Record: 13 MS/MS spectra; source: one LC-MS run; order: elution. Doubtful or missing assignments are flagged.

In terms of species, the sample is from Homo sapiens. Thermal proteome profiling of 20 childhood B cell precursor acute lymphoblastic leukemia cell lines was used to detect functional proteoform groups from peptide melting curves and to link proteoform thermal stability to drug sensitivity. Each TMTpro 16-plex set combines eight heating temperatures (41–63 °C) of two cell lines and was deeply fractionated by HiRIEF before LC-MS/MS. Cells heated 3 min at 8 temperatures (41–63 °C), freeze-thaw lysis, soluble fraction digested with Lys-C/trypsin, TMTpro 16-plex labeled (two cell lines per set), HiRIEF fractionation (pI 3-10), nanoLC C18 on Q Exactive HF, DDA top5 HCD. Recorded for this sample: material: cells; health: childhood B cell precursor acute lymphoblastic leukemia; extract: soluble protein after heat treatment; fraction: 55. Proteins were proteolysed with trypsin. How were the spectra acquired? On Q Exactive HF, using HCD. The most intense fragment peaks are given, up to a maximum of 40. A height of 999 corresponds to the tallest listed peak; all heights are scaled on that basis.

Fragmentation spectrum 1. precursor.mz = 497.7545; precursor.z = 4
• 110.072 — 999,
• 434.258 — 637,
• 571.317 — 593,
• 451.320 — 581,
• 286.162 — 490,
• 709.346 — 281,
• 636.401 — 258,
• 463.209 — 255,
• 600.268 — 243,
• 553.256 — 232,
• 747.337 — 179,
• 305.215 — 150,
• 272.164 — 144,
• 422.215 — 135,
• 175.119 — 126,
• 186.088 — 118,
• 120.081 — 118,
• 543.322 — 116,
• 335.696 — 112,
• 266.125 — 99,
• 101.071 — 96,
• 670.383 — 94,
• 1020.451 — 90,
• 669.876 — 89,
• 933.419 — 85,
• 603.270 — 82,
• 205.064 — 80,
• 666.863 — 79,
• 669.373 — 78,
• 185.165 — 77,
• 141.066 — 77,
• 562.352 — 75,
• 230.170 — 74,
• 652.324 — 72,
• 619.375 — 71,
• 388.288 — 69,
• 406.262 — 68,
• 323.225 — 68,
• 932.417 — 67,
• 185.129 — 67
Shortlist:
  [TMTpro]-EHVIANSGQFHC[Carbamidomethyl]QR picked at isotope +1 (very high)
Peak labels:
110.072  imm. H
434.258  b(1)
571.317  b(2)
286.162  b(2)^2
463.209  y(3)
600.268  y(4)
747.337  y(5)
305.215  cleaved tag
175.119  y(1)
186.088  internal AN
120.081  imm. F
543.322  a(2)
335.696  b(3)^2
101.071  imm. Q
670.383  b(3)
933.419  y(7)+i
406.262  a(1)
932.417  y(7)
185.129  internal IA

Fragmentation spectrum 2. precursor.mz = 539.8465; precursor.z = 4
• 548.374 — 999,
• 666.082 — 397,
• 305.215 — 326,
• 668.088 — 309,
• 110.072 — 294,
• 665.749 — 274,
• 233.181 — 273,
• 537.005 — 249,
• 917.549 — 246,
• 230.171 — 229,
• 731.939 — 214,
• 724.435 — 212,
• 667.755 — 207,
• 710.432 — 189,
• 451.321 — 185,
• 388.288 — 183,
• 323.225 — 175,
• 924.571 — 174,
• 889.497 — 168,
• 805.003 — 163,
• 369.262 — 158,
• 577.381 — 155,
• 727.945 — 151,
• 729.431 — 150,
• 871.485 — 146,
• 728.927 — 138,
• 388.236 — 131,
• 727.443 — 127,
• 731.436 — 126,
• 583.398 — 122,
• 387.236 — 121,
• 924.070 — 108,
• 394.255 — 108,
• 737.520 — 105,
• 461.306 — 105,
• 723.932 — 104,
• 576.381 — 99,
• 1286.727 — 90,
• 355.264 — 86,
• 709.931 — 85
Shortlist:
  [TMTpro]-K[TMTpro]PK[TMTpro]PEDPK[TMTpro] picked at isotope +1 (very high)
Peak labels:
548.374  y(2)
305.215  cleaved tag
710.432  y(7)^2+i
451.321  y(1)
889.497  y(5)
369.262  b(1)^2
871.485  y(5)-H2O
737.520  b(1)
709.931  y(7)^2

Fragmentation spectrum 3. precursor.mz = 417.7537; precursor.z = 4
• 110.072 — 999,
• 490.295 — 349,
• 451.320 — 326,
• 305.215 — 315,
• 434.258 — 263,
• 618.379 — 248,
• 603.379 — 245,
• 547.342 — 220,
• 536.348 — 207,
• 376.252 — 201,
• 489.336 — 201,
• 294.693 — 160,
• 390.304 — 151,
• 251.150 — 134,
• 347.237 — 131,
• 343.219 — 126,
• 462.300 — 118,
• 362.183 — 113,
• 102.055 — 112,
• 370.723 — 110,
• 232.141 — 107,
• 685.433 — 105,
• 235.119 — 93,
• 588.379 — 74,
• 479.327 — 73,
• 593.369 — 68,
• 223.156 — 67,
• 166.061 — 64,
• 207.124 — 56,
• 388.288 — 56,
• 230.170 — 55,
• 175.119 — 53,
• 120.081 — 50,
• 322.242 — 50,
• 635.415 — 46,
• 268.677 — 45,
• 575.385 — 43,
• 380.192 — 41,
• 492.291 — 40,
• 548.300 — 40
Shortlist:
  [TMTpro]-NAIHLEPHK[TMTpro] picked at isotope +1 (very high)
Peak labels:
110.072  imm. H
490.295  b(2)
451.320  y(1)
305.215  cleaved tag
603.379  b(3)
294.693  y(2)^2
251.150  internal IH
343.219  y(3)^2
462.300  a(2)
362.183  internal HLE-H2O
102.055  imm. E
370.723  b(4)^2
685.433  y(3)
235.119  internal PH
588.379  y(2)
223.156  internal IH-CO
207.124  internal PH-CO
575.385  a(3)
380.192  internal HLE

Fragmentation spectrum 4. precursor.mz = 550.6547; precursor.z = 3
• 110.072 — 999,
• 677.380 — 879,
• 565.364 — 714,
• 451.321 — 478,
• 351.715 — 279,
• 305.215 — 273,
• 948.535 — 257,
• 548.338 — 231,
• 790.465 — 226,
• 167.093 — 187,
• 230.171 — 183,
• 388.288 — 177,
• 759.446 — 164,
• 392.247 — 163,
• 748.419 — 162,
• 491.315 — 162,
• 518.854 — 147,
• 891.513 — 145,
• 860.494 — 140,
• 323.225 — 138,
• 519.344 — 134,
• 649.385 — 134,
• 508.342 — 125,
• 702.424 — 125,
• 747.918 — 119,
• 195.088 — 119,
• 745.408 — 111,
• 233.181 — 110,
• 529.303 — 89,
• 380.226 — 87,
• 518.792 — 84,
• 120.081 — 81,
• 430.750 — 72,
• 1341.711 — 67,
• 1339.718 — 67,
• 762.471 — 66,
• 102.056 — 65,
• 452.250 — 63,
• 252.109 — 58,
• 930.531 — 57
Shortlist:
  [TMTpro]-SVGEITGHNK[TMTpro] (very high)
Peak labels:
110.072  imm. H
677.380  b(4)
565.364  y(2)
451.321  y(1)
351.715  y(3)^2
305.215  cleaved tag
948.535  b(7)
548.338  b(3)
790.465  b(5)
167.093  internal GH-CO
759.446  y(4)
392.247  b(1)
491.315  b(2)
891.513  b(6)
860.494  y(5)
649.385  a(4)
702.424  y(3)
195.088  internal GH
380.226  y(4)^2
430.750  y(5)^2
762.471  a(5)
102.056  imm. E
252.109  internal HN
930.531  b(7)-H2O

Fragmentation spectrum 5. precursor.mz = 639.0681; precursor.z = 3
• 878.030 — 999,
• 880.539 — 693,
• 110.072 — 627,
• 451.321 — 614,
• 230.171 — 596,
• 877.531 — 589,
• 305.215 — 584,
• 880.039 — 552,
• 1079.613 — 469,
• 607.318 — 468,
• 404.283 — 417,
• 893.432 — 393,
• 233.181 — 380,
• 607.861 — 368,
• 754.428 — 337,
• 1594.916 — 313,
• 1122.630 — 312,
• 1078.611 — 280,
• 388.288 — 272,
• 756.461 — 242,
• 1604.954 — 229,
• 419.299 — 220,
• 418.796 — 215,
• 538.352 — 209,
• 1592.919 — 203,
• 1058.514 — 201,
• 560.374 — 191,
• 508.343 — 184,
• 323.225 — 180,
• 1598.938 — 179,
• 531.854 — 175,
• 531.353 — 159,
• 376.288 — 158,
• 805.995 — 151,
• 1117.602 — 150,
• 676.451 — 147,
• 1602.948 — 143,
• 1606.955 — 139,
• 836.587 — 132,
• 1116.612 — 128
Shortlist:
  [TMTpro]-VK[TMTpro]PQVSESK[TMTpro] picked at isotope +1 (very high)
Peak labels:
451.321  y(1)
305.215  cleaved tag
1079.613  y(7)+i
404.283  b(1)
754.428  y(4)
1078.611  y(7)
419.299  b(2)^2+i
418.796  b(2)^2
538.352  y(2)
531.854  b(4)^2+i
531.353  b(4)^2
376.288  a(1)
836.587  b(2)

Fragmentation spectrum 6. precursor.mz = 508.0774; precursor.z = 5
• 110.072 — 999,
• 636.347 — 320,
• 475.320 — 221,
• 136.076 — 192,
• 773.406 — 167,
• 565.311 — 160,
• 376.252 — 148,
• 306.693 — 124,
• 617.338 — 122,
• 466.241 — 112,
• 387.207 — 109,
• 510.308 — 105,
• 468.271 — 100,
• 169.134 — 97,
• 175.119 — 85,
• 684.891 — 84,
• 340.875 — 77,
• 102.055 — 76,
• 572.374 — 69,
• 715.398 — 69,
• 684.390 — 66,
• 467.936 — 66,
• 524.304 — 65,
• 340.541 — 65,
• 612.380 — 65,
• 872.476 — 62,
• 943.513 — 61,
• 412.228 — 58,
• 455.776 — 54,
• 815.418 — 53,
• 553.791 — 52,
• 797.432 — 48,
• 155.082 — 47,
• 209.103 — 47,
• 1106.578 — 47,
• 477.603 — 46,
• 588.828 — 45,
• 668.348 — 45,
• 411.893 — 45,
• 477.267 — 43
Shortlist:
  [TMTpro]-AVHLQGHEGPVYAVHAVYQR picked at isotope +1 (very high)
Peak labels:
110.072  imm. H
636.347  y(5)
475.320  b(2)
136.076  imm. Y
773.406  y(6)
565.311  y(4)
376.252  b(1)
306.693  b(3)^2
617.338  b(9)^2
466.241  y(3)
387.207  y(6)^2
175.119  y(1)
102.055  imm. E
715.398  b(11)^2
524.304  b(7)^2
612.380  b(3)
872.476  y(7)
943.513  y(8)
412.228  b(9)^3+i
455.776  b(6)^2
553.791  y(9)^2
155.082  internal GP
209.103  internal HA
1106.578  y(9)
477.603  b(11)^3+i
588.828  b(8)^2
411.893  b(9)^3
477.267  b(11)^3

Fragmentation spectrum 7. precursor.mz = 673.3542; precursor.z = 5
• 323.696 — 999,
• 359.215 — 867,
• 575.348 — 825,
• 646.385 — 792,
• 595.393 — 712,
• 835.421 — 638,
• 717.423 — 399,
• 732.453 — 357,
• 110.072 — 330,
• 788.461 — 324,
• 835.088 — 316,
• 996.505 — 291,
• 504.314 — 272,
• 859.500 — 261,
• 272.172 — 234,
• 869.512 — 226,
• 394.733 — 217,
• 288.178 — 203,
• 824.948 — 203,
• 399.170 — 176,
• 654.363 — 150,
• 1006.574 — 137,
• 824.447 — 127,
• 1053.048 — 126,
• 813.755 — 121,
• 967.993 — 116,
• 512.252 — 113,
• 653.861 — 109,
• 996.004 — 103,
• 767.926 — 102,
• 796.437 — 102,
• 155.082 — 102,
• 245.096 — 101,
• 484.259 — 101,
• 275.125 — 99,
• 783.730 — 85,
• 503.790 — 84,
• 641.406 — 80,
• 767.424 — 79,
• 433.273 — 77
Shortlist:
  [TMTpro]-GAAAAAAAPGPM[Oxidation]LGGGGDGGGGLNSVHHHPLLPR picked at isotope +2 (moderate)
  [TMTpro]-GAAAAAAAP[Oxidation]GPMLGGGGDGGGGLNSVHHHPLLPR picked at isotope +2 (very low)
Localization is not certain.
Peak labels (top candidate):
575.348  b(4)
646.385  b(5)
595.393  y(5)
717.423  b(6)
732.453  y(6)
110.072  imm. H
788.461  b(7)
996.505  y(21)^2+i
504.314  b(3)
859.500  b(8)
272.172  y(2)
869.512  y(7)
824.948  y(16)^2+i
399.170  internal PGPM[Oxidation]
654.363  y(11)^2+i
1006.574  y(8)
824.447  y(16)^2
512.252  internal PGPM[Oxidation]L
653.861  y(11)^2
996.004  y(21)^2
767.926  y(14)^2+i
155.082  internal PG
245.096  internal PM[Oxidation]
275.125  internal HH
503.790  y(8)^2
767.424  y(14)^2
433.273  b(2)

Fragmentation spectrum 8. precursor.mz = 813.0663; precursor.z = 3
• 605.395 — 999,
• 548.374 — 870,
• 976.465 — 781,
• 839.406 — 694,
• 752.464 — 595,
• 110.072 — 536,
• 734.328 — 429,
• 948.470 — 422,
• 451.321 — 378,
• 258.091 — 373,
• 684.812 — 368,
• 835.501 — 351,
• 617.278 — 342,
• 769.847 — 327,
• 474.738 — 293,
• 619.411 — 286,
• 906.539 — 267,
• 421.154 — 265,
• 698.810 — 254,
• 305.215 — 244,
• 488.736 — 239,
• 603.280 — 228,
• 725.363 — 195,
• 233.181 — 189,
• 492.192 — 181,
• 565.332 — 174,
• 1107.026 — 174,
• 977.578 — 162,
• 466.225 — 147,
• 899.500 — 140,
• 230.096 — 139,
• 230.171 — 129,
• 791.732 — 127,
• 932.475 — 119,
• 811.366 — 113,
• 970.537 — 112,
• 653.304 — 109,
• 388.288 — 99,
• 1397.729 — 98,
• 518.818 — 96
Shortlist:
  [TMTpro]-PYC[Carbamidomethyl]NHPC[Carbamidomethyl]YAAM[Oxidation]FGPK[TMTpro] (very high)
Peak labels:
605.395  y(3)
548.374  y(2)
976.465  b(5)
839.406  b(4)
752.464  y(4)
110.072  imm. H
734.328  b(9)^2
948.470  a(5)
451.321  y(1)
258.091  internal PC[Carbamidomethyl]
835.501  y(5)-CH4SO
617.278  b(7)^2
769.847  b(10)^2
906.539  y(6)-CH4SO
421.154  internal PC[Carbamidomethyl]Y
698.810  b(8)^2
305.215  cleaved tag
488.736  b(5)^2
725.363  b(3)
492.192  internal PC[Carbamidomethyl]YA
565.332  b(2)
977.578  y(7)-CH4SO
899.500  y(5)
230.096  internal PC[Carbamidomethyl]-CO
791.732  parent-CH4SO^3
970.537  y(6)
1397.729  y(10)-CH4SO

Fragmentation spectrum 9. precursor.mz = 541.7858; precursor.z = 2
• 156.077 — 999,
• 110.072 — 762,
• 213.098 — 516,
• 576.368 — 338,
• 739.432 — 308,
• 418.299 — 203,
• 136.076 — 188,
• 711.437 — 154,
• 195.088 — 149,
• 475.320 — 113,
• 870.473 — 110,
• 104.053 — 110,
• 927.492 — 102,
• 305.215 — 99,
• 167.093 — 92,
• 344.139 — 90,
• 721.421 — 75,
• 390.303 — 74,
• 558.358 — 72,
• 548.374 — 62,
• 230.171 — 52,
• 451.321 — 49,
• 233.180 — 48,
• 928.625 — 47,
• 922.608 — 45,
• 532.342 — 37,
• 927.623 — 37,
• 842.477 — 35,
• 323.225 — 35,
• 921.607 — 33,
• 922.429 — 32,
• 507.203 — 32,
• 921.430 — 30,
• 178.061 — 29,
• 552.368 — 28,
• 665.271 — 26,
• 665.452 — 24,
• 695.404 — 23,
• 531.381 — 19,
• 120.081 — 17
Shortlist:
  [TMTpro]-LGTYMGH (very high)
Peak labels:
156.077  y(1)
110.072  imm. H
213.098  y(2)
576.368  b(3)
739.432  b(4)
418.299  b(1)
136.076  imm. Y
711.437  a(4)
195.088  y(2)-H2O
475.320  b(2)
870.473  b(5)
104.053  imm. M
927.492  b(6)
305.215  cleaved tag
344.139  y(3)
721.421  b(4)-H2O
390.303  a(1)
558.358  b(3)-H2O
548.374  a(3)
842.477  a(5)
507.203  y(4)
665.271  y(6)

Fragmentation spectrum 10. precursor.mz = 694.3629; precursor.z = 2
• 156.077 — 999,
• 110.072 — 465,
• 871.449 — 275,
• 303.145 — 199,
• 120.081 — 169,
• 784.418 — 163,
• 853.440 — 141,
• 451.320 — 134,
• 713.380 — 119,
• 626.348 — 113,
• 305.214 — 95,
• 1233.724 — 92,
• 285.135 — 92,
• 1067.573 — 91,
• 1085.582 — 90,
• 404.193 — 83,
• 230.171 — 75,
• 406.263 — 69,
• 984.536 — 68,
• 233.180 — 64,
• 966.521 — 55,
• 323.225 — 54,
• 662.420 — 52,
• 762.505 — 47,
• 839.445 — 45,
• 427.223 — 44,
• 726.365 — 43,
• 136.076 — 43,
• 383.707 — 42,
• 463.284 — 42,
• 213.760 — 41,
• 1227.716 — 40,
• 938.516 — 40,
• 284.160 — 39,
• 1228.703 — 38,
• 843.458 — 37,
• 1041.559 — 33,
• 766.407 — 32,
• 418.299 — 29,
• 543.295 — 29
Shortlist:
  [TMTpro]-TGYSASITFH (very high)
Peak labels:
156.077  y(1)
110.072  imm. H
871.449  b(6)
303.145  y(2)
120.081  imm. F
784.418  b(5)
853.440  b(6)-H2O
713.380  b(4)
626.348  b(3)
305.214  cleaved tag
285.135  y(2)-H2O
1067.573  b(8)-H2O
1085.582  b(8)
404.193  y(3)
406.263  b(1)
984.536  b(7)
966.521  b(7)-H2O
136.076  imm. Y
463.284  b(2)
843.458  a(6)
766.407  b(5)-H2O

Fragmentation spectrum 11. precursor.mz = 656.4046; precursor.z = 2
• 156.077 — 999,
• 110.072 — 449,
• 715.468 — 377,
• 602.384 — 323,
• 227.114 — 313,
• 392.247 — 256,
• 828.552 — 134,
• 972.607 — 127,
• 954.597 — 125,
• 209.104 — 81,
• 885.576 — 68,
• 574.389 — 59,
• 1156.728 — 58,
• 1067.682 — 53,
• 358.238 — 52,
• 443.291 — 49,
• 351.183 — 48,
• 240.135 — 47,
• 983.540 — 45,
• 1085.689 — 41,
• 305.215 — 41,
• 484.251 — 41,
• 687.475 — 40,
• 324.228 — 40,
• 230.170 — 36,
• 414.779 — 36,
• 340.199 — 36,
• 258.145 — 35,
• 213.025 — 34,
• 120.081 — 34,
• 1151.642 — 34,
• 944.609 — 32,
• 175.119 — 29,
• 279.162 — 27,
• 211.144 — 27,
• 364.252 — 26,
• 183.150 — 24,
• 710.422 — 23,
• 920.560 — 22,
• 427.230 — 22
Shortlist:
  [TMTpro]-SPILLGSLAH (very high)
Peak labels:
156.077  y(1)
110.072  imm. H
715.468  b(4)
602.384  b(3)
227.114  y(2)
392.247  b(1)
828.552  b(5)
972.607  b(7)
954.597  b(7)-H2O
209.104  y(2)-H2O
885.576  b(6)
574.389  a(3)
1156.728  b(9)
1067.682  b(8)-H2O
240.135  internal LGS-H2O
1085.689  b(8)
305.215  cleaved tag
484.251  y(5)
687.475  a(4)
324.228  internal PIL
340.199  y(3)
258.145  internal LGS
944.609  a(7)
211.144  internal PI
364.252  a(1)
183.150  internal PI-CO
710.422  y(7)
920.560  y(9)
427.230  y(4)

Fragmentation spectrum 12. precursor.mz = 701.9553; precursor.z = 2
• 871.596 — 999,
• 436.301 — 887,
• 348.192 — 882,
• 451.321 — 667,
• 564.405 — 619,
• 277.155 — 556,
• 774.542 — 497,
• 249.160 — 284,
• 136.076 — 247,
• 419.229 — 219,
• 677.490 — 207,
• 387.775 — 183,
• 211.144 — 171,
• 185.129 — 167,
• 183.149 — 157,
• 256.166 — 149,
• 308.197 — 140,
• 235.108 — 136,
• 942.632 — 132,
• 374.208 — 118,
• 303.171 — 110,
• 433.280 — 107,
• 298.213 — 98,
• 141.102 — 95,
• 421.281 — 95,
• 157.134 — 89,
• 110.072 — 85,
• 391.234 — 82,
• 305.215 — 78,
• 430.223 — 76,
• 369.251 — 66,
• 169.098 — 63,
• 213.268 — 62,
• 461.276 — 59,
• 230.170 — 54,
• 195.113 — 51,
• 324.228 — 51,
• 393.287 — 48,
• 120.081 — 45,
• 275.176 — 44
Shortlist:
  YLAIAPPIIK[TMTpro] (very high)
Peak labels:
871.596  y(5)
436.301  y(5)^2
348.192  b(3)
451.321  y(1)
564.405  y(2)
277.155  b(2)
774.542  y(4)
249.160  a(2)
136.076  imm. Y
677.490  y(3)
211.144  internal PI
185.129  internal LA
183.149  internal PI-CO
256.166  internal AIA
308.197  internal PPI
942.632  y(6)
433.280  a(4)
298.213  internal LAI
141.102  internal AP-CO
421.281  internal PPII
157.134  internal LA-CO
305.215  cleaved tag
369.251  internal LAIA
169.098  internal AP
461.276  b(4)
195.113  internal PP
324.228  internal PII

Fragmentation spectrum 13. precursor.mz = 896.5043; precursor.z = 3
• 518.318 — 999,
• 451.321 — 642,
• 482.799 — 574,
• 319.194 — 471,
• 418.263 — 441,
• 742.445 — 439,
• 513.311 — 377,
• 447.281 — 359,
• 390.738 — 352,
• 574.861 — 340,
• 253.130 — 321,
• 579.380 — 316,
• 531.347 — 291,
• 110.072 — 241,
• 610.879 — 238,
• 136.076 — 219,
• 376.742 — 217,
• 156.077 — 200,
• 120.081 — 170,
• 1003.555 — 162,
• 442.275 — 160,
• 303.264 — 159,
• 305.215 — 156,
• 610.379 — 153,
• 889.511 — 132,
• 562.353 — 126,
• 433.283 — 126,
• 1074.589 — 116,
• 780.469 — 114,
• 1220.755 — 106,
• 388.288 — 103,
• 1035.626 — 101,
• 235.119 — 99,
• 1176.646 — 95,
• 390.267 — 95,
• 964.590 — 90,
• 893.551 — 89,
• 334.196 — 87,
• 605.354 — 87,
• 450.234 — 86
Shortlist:
  [TMTpro]-HAPGLIAALAYETANFYQK[TMTpro] picked at isotope +1 (very high)
Peak labels:
518.318  b(8)^2
451.321  y(1)
482.799  b(7)^2
742.445  y(3)
513.311  b(2)
447.281  b(6)^2
390.738  b(5)^2
574.861  b(9)^2
579.380  y(2)
110.072  imm. H
610.879  b(10)^2+i
136.076  imm. Y
120.081  imm. F
1003.555  y(5)
442.275  b(1)
305.215  cleaved tag
610.379  b(10)^2
889.511  y(4)
562.353  y(2)-NH3
1074.589  y(6)
780.469  b(5)
1035.626  b(8)
964.590  b(7)
893.551  b(6)
334.196  b(4)^2